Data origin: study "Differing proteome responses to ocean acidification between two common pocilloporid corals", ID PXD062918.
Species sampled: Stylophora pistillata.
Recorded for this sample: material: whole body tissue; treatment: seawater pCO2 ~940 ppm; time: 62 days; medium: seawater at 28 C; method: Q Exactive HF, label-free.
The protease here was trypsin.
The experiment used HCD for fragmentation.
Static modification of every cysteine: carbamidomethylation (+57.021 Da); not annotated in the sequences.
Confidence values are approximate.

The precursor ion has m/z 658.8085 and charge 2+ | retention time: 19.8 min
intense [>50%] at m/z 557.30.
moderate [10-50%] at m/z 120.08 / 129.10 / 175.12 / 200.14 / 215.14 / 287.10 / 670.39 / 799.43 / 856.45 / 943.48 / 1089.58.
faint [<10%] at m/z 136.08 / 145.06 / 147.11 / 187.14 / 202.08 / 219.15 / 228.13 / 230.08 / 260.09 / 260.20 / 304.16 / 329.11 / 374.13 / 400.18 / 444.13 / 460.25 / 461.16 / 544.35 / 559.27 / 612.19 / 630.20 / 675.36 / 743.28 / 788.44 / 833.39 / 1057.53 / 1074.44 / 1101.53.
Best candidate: SGDNSGELPGVER - high
Mods: none
Explained intensity: 66%
Bonds covered: 10 of 12
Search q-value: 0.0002
Precursor neutral mass: 1315.602 Da
Order not shown by the fragments: S1-G2, G10-V11
Peak identities: 145.06 [b2]; 175.12 [y1]; 202.08 [int(NS)]; 230.08 [int(DN)]; 260.09 [b3]; 287.10 [int(GDN)]; 304.16 [y2]; 374.13 [b4]; 444.13 [b5-NH3]; 460.25 [y4]; 461.16 [b5]; 557.30 [y5]; 630.20 [b7-NH3]; 670.39 [y6]; 743.28 [b8-NH3]; 799.43 [y7]; 856.45 [y8]; 943.48 [y9]; 1057.53 [y10]